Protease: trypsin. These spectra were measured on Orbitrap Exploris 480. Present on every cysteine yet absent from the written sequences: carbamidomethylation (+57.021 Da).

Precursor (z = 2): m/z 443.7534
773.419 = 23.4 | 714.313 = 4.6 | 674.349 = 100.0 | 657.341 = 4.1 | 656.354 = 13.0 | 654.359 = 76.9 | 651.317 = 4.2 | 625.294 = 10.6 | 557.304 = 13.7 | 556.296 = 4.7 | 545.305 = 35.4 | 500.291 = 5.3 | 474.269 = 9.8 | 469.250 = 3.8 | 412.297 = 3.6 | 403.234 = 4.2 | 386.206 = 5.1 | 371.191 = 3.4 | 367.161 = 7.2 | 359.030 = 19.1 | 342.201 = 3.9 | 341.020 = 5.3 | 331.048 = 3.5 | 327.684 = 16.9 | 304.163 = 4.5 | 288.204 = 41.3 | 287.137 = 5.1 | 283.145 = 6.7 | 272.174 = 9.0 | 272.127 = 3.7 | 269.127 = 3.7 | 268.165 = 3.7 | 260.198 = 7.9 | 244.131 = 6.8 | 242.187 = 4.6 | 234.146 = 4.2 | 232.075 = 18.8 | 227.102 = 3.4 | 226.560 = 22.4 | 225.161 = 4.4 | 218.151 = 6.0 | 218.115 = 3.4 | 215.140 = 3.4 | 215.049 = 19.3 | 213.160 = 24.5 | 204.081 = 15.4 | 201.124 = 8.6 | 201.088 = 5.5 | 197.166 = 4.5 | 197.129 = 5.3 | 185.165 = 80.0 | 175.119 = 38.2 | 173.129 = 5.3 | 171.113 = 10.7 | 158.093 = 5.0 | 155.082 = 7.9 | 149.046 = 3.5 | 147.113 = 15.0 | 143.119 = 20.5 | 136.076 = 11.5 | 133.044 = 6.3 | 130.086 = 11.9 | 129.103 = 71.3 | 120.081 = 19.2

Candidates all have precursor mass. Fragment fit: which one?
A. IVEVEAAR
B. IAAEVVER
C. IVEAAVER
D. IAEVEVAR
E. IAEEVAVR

The answer is C, IVEAAVER.

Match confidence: very strong
Fragment matches: 175.119 [y1], 304.163 [y2], 403.234 [y3], 474.269 [y4], 545.305 [y5], 674.349 [y6], 773.419 [y7], 213.160 [b2], 342.201 [b3], 158.093 [y1-NH3], 287.137 [y2-NH3], 386.206 [y3-NH3], 185.165 [a2], 272.127 [int. EAA], 371.191 [int. VEAA]